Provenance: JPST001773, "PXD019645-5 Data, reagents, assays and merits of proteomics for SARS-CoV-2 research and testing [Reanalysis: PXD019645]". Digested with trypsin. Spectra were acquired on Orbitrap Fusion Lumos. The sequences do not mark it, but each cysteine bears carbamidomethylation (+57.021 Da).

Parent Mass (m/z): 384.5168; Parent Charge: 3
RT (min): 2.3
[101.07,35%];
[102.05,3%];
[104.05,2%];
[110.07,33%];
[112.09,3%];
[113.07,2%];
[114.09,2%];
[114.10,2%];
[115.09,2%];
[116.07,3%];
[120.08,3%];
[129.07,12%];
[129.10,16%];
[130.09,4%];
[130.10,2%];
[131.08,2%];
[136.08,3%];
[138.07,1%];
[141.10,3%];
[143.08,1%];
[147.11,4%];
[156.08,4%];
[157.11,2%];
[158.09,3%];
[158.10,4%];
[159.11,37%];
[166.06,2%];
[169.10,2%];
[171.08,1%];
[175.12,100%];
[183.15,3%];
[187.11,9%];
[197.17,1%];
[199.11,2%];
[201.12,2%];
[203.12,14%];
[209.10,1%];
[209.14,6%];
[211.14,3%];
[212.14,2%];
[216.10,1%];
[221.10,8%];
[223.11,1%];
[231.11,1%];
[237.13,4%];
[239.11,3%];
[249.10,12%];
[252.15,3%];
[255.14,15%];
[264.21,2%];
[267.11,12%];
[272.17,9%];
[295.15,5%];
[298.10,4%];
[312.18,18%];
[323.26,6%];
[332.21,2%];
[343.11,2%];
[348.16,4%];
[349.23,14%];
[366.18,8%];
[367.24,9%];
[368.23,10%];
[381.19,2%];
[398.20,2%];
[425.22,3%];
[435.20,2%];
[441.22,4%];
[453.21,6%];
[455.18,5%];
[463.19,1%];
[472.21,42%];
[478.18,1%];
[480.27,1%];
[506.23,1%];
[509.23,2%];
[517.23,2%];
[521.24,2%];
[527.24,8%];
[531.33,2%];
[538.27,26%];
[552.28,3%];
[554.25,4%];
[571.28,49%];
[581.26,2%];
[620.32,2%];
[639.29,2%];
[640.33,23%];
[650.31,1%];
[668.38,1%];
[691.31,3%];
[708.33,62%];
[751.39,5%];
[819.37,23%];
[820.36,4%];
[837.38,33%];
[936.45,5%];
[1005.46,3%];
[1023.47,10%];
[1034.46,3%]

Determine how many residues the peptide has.
Its length is 10 residues.

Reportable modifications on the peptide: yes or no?
No reportable modification.

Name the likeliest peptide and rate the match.
GASVEHVCHR
Match confidence: 99%
Other candidates: -

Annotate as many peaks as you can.
175.12 y1 | 312.18 y2 | 472.21 y3 | 571.28 y4 | 708.33 y5 | 837.38 y6 | 936.45 y7 | 1023.47 y8 | 129.07 b2 | 216.10 b3 | 581.26 b6 | 157.11 y1-H2O | 158.09 y1-NH3 | 295.15 y2-NH3 | 455.18 y3-NH3 | 554.25 y4-NH3 | 691.31 y5-NH3 | 819.37 y6-H2O | 1005.46 y8-H2O | 101.07 a2 | 159.11 int(SV-CO) | 169.10 int(SV-H2O) | 187.11 int(SV) | 209.14 int(HV-CO) | 237.13 int(HV) | 239.11 int(EH-CO) | 249.10 int(EH-H2O) | 267.11 int(EH) | 298.10 int(CH) | 348.16 int(VEH-H2O) | 366.18 int(VEH) | 453.21 int(SVEH) | 102.05 E immonium | 110.07 H immonium | 112.09 R-NH3 immonium

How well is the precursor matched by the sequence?
The calculated m/z equals 384.5173; accordingly, the error equals -1.4 ppm.

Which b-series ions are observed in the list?
b2, b3 and b6.